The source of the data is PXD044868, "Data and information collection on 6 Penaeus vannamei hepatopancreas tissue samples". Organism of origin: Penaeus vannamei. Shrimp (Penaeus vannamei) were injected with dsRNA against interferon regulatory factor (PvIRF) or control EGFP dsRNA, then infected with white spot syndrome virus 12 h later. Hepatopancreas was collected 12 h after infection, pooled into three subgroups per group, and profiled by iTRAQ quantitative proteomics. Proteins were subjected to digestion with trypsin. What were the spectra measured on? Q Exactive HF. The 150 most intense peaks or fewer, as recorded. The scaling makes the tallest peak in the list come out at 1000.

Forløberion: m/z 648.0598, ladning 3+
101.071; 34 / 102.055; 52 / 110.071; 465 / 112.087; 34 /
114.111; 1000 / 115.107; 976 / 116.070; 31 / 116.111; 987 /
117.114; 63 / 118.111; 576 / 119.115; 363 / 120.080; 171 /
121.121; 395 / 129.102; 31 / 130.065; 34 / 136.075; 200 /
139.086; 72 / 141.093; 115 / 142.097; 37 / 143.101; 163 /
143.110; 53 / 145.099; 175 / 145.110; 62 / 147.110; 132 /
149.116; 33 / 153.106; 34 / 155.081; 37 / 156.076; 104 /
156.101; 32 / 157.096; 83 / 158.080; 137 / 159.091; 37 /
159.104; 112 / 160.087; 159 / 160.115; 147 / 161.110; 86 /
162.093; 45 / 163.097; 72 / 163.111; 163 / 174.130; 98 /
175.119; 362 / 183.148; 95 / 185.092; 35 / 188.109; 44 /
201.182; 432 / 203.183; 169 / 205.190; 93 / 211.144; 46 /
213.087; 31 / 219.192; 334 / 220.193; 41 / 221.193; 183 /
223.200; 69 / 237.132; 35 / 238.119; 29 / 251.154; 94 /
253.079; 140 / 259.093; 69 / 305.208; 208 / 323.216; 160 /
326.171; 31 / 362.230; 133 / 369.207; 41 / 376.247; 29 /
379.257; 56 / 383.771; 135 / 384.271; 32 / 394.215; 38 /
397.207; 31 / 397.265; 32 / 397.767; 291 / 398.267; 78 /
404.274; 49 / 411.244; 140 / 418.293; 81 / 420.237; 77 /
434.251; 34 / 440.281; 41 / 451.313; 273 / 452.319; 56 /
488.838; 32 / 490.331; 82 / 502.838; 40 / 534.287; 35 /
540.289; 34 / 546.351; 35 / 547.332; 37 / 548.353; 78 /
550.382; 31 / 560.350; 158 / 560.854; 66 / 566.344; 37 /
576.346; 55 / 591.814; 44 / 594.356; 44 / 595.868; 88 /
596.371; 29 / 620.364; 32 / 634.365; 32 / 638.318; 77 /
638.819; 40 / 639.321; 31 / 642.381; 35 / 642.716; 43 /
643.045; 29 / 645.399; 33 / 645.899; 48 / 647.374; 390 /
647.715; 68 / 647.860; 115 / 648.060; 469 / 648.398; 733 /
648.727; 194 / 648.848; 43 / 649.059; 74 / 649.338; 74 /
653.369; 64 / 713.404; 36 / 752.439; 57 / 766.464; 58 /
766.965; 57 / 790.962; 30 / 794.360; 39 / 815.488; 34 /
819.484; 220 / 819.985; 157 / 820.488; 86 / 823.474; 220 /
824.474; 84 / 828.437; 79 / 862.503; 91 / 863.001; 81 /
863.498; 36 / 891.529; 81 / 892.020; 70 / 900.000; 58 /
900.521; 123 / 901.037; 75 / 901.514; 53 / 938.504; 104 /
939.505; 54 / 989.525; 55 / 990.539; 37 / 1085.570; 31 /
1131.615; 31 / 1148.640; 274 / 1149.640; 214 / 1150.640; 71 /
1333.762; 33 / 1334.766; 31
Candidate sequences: {"(itraq8)-GK(itraq8)PIDAVIEHVR": "near certain"}
Monoisotopic mass: 1941.1621 Da
Mass error: -2.3 ppm
Intensity explained: 52%
Protein match: Staphylococcal nuclease domain-containing protein 1 (C7M84_008091, A0A423TAD8)
Precursor neutral mass: 1941.158 Da
Residues the ladder does not order: P3-I4, H10-V11
Ions assigned: reporter at 114.11; reporter at 116.11; reporter at 115.11; p^3 13C at 648.40; reporter at 118.11; p^3 at 648.06; immonium H at 110.07; reporter at 121.12; reporter at 119.12; y1 at 175.12; b2^2 at 397.77; y10 at 1148.64; y7 at 823.47; y10 13C at 1149.64; p^3 13C2 at 648.73; b5^2 at 560.35; y3 at 411.24; b1 at 362.23; y8 at 938.50; b6^2 at 595.87; y7 13C at 824.47; b2^2 13C at 398.27; p^3 13C3 at 649.06; y10 13C2 at 1150.64; b5^2 13C at 560.85; y5 at 653.37; reporter at 117.11; b9^2 at 766.46; b9^2 13C at 766.97; y6 at 752.44; y8 13C at 939.51; immonium E at 102.06; b7^2 13C at 645.90; p-NH3^3 13C at 642.72; b4^2 at 502.84; y3-NH3 at 394.22; p-NH3^3 at 642.38; y4 at 540.29; immonium R-NH3 at 112.09; b7^2 at 645.40; y10-NH3 at 1131.62; internal-PID at 326.17; internal-PIDA at 397.21; y11^2 at 790.96; b6^2 13C at 596.37; p-NH3^3 13C2 at 643.05